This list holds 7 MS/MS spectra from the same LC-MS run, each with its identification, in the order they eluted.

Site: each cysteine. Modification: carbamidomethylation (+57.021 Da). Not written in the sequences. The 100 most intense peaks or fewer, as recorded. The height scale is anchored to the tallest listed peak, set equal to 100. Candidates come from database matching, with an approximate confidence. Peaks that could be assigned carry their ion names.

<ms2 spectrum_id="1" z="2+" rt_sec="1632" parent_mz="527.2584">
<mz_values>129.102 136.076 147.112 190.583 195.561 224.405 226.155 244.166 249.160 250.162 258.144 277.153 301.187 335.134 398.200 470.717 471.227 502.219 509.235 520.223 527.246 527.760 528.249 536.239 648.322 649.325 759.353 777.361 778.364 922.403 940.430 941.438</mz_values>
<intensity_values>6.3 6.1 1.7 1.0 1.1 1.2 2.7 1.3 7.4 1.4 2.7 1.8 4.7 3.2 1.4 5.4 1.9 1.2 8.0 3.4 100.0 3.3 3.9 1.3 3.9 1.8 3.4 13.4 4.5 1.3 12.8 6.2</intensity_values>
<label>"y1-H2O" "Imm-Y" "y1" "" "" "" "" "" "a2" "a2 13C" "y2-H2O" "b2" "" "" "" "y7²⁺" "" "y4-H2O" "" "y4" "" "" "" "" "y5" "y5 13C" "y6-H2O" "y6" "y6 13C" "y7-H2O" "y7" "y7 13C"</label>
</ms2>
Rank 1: IYEKDEEK [0.99]
Modified residues: none
Precursor mass error: -0.3 ppm
Cleavages seen: 5 of 7
Protein's organism: Homo sapiens
Stretches of unproven order: D5-E7

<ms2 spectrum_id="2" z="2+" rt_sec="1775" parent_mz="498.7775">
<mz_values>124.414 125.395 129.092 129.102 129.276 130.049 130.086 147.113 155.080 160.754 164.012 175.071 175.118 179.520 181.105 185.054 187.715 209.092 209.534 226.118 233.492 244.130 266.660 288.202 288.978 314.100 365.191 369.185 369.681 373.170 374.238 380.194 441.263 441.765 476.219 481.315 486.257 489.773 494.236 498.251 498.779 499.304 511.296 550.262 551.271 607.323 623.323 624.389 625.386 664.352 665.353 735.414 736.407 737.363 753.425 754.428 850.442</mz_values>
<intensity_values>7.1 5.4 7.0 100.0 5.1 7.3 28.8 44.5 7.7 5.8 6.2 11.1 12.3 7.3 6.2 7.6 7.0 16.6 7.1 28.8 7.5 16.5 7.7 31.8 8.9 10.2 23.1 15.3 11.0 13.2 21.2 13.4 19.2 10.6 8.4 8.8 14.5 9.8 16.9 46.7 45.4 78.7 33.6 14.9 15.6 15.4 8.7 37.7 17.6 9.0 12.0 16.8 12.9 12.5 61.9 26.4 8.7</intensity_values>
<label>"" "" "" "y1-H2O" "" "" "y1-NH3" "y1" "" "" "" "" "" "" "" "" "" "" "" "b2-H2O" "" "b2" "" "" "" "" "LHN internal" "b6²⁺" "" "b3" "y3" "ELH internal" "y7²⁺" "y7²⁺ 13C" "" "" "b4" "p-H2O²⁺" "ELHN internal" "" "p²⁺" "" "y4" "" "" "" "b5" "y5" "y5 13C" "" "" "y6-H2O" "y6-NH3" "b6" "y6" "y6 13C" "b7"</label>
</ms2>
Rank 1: DKELHNIK [0.99]
Modified residues: none
Precursor mass error: +0.5 ppm
Cleavages seen: 7 of 7
Protein's organism: Homo sapiens
Stretches of unproven order: none

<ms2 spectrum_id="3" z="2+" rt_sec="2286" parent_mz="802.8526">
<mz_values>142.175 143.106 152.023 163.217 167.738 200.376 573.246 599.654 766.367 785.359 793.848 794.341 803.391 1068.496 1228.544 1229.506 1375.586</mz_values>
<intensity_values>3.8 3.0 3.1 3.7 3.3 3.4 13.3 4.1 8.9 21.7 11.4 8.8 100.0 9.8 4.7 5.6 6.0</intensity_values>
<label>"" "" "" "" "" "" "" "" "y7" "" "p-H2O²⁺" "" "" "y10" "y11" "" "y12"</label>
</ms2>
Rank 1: QTFCSSQTTSNTSR [0.90]
Modified residues: only the fixed ones
Precursor mass error: +0.6 ppm
Cleavages seen: 4 of 13
Protein's organism: Homo sapiens
Stretches of unproven order: Q1-T2, S5-Q7, T8-R14

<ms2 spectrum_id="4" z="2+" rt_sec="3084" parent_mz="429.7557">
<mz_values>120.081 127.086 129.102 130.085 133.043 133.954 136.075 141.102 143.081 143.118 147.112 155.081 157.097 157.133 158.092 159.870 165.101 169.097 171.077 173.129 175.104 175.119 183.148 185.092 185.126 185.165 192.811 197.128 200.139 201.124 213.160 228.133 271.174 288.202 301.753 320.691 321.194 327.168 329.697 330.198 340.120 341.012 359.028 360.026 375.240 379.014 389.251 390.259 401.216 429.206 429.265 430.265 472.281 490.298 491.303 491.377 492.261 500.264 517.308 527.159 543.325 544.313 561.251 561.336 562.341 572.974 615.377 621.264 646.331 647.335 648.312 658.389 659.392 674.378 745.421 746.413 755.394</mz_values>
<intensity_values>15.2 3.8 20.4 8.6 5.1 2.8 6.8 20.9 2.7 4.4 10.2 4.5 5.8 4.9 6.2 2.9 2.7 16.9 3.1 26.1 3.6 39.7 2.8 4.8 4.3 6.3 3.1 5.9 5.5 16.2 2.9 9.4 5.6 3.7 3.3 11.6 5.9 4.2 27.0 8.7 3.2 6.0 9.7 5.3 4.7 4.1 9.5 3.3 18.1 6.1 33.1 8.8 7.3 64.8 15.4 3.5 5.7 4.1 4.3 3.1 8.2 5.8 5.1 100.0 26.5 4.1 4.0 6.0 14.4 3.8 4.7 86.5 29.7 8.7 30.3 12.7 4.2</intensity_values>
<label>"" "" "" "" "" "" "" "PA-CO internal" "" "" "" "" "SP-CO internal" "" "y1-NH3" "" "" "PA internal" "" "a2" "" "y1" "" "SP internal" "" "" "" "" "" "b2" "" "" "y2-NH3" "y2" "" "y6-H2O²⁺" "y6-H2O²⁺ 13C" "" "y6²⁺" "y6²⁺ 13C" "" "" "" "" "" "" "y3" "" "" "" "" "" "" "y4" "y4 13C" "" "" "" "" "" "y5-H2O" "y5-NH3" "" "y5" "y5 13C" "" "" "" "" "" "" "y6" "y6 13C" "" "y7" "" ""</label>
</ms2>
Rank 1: ISPATTLR [0.99]
Modified residues: none
Precursor mass error: -0.3 ppm
Cleavages seen: 7 of 7
Protein's organism: Homo sapiens
Stretches of unproven order: none

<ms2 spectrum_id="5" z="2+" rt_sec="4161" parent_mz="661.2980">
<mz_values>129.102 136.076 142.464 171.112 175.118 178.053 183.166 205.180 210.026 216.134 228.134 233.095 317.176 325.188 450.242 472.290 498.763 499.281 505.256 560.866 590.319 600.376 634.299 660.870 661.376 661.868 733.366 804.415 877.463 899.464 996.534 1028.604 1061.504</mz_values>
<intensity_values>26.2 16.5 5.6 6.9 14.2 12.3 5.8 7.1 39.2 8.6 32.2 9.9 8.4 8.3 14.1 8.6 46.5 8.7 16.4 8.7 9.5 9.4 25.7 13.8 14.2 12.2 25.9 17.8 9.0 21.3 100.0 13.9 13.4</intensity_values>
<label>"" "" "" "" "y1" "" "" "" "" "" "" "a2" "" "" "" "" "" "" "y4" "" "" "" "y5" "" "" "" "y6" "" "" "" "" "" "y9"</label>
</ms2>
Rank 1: EMEQAVELCGR [0.99]
Modified residues: only the fixed ones
Precursor mass error: +0.9 ppm
Cleavages seen: 5 of 10
Protein's organism: Homo sapiens
Stretches of unproven order: E1-M2, E3-A5, L8-G10

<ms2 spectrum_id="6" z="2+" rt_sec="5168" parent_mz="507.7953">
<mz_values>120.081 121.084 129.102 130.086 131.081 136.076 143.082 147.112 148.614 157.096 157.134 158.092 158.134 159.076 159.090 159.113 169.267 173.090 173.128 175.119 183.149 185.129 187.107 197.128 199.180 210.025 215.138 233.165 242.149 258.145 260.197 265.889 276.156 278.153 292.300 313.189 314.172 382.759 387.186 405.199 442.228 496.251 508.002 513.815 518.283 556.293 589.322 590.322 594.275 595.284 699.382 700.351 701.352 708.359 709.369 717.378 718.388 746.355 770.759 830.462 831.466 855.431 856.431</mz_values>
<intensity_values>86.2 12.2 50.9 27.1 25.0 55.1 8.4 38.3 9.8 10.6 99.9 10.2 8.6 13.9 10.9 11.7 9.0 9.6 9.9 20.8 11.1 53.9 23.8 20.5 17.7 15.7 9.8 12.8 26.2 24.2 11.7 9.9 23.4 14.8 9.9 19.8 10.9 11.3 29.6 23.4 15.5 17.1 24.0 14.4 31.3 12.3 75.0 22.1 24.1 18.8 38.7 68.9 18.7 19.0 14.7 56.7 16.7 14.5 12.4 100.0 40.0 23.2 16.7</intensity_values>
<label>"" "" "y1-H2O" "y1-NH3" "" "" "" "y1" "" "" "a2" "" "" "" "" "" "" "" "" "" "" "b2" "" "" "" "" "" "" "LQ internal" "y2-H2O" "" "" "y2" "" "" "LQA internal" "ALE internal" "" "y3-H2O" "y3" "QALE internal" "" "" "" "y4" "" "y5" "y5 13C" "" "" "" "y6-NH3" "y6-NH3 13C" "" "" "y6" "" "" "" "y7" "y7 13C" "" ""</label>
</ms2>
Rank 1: ALLQALEEK [0.99]
Modified residues: none
Precursor mass error: +0.3 ppm
Cleavages seen: 7 of 8
Protein's organism: Homo sapiens
Stretches of unproven order: A1-L2

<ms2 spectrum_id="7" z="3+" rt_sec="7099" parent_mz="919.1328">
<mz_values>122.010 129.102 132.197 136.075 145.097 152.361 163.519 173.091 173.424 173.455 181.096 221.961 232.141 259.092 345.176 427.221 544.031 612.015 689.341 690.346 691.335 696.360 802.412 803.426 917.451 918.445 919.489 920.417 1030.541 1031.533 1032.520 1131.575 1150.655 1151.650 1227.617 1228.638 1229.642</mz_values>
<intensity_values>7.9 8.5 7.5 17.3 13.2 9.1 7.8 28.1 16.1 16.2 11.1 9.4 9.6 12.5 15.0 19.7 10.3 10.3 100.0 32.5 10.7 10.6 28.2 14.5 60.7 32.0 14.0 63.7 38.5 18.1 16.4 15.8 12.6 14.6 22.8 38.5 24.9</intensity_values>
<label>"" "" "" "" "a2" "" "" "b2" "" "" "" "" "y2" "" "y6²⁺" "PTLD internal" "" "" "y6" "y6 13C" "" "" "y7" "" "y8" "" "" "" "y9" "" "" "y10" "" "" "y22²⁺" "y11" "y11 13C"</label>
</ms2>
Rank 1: TAEPLLDKESISENPTLDLPCSIGR [0.90]
Modified residues: only the fixed ones
Precursor mass error: +0.7 ppm
Cleavages seen: 9 of 24
Protein's organism: Homo sapiens
Stretches of unproven order: T1-A2, P4-N14, P20-I23, G24-R25

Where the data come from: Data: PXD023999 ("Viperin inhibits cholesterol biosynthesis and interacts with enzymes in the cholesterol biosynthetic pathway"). The analysed material came from Homo sapiens. Proteolytic enzyme: trypsin. Instrument: Orbitrap Fusion (fragmentation by HCD).